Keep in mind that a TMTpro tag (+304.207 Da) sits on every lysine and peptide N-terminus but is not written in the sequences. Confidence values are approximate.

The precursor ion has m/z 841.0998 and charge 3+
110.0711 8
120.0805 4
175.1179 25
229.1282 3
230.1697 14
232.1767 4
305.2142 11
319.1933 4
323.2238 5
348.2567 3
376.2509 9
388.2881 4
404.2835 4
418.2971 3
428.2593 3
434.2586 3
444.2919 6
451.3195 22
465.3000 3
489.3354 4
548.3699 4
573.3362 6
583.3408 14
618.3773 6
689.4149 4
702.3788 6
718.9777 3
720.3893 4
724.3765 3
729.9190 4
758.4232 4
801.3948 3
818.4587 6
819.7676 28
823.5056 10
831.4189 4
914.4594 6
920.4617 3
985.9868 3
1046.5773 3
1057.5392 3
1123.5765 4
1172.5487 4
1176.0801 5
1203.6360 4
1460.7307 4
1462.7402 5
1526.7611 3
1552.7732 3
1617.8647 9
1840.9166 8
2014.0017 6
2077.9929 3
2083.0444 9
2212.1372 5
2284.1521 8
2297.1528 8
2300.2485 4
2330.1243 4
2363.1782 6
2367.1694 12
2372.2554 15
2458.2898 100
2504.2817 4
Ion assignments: parent-64^3 at 819.7676, y1 at 175.1179, whole tag at 305.2142, b1 at 376.2509, y4 at 444.2919, b5 at 818.4587, y5 at 573.3362, y6 at 702.3788, b3 at 618.3773, b16-64 at 2014.0017, y8-64 at 914.4594, b18-64 at 2212.1372, y7 at 831.4189, b4 at 689.4149, b2 at 489.3354, y2-17 at 229.1282, a1 at 348.2567, b16 at 2077.9929
Candidate: ALEAEAAGLREQM(+15.99)EEEVVAR
Est. probability: 99%
PTMs: oxidation on M13
Formula: C99[13C]7H178N28[15N]2O38S
Matched intensity: 28%
From protein: Myosin-14 (Myh14, Q6URW6)

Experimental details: organism=Mus musculus. Conditions of this sample: strain: C57BL/6J; genotype: wild type; mixed in run: ages 6, 15, 24 and 30 months. Enzymatic digestion was performed using trypsin. The instrument was Orbitrap Fusion Lumos.